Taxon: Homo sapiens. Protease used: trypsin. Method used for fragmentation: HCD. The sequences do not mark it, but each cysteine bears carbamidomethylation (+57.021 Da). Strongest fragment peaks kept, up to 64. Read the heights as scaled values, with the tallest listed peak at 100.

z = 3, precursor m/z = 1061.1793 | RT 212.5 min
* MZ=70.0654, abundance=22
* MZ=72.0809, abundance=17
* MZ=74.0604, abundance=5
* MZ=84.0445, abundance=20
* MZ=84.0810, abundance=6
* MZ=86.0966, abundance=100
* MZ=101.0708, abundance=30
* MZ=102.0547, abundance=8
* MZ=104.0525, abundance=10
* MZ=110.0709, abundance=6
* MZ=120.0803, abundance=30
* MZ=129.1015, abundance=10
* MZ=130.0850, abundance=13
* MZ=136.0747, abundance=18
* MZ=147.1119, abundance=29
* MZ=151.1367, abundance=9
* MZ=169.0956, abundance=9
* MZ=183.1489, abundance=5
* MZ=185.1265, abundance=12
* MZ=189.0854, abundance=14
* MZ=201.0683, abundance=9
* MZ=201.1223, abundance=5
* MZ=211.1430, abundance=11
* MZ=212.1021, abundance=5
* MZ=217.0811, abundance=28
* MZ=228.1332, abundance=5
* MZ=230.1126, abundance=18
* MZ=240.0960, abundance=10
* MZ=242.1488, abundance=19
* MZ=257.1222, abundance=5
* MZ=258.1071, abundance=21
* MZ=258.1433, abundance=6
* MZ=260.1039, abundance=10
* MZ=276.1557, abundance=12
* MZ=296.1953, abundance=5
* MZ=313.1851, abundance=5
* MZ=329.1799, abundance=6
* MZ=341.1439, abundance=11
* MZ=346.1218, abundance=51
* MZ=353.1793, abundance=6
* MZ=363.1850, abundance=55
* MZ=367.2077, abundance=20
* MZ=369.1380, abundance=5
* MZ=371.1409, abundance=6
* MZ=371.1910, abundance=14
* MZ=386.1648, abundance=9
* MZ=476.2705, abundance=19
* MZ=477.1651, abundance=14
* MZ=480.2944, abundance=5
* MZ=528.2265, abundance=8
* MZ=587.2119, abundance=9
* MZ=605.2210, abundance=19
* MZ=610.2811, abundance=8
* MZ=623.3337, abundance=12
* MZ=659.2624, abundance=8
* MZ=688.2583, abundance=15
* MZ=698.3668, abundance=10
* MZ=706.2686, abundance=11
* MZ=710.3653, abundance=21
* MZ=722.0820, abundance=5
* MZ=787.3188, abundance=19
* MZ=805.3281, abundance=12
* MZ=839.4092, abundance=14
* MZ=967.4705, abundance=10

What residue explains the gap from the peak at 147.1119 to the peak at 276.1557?
The step is 129.0438; glutamate (E) has residue mass 129.0426 and matches it.

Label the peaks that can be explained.
147.1119 = y1, 74.0604 = y1++, 276.1557 = y2, 363.1850 = y3, 476.2705 = y4, 623.3337 = y5, 710.3653 = y6, 839.4092 = y7, 967.4705 = y8, 217.0811 = b2, 346.1218 = b3, 477.1651 = b4, 605.2210 = b5, 706.2686 = b6, 805.3281 = b7, 129.1015 = y1-H2O, 130.0850 = y1-NH3, 258.1433 = y2-H2O, 587.2119 = b5-H2O, 688.2583 = b6-H2O, 787.3188 = b7-H2O, 189.0854 = a2, 185.1265 = internal AL, 201.1223 = internal TV, 212.1021 = internal QT-H2O, 228.1332 = internal VQ, 230.1126 = internal QT, 240.0960 = internal QE-H2O, 242.1488 = internal QL, 257.1222 = internal QQ, 258.1071 = internal QE, 260.1039 = internal MQ, 313.1851 = internal QAL, 329.1799 = internal QTV, 353.1793 = internal EQL-H2O, 371.1910 = internal EQL, 386.1648 = internal QQE, 72.0809 = Imm-V, 84.0445 = Imm-E-H2O, 84.0810 = Imm-K-NH3, 86.0966 = Imm-L/I, 101.0708 = Imm-Q, 102.0547 = Imm-E, 104.0525 = Imm-M, 120.0803 = Imm-F

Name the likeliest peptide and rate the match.
SEEMQTVQQEQLLQETQALQQ[+0.9840]SFLSEK
Posterior probability: 0.95
Alternative assignments: none in contention

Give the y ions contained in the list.
y1, y2, y3, y4, y5, y6, y7 and y8.